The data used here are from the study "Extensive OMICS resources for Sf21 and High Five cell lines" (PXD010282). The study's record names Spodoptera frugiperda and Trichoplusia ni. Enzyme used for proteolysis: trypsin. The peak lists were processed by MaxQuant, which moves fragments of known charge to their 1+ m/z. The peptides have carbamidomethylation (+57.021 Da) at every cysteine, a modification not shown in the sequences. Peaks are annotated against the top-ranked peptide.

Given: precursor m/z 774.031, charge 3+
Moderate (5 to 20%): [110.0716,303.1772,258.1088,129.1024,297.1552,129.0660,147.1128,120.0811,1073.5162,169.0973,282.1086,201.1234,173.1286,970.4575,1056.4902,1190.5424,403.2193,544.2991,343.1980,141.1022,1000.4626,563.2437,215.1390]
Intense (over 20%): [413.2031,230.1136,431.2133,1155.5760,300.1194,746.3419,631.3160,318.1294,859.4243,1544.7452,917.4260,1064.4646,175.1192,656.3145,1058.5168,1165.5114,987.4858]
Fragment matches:
120.0811	F immonium
175.1192	y1+
297.1552	int. PAQ
303.1772	y2+
631.3160	y5+
656.3145	b5+
746.3419	y6+
859.4243	y7+
917.4260	b7+
970.4575	y8-NH3+
987.4858	y8+
1000.4626	b8-CH4SO+
1058.5168	y9+
1064.4646	b8+
1155.5760	y10+
1165.5114	b9+
Suggested sequence: RPPW(+3.99)DFNM(+15.99)TPAQLDAQEQR - 0.85
Molecular formula: C99H150N30O33S | Monoisotopic mass: 2319.0702 Da | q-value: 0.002 | From protein: Guanine nucleotide-binding protein-like 1 (LOC118281227, A0A9R0F285) | Neutral mass: 2319.071 Da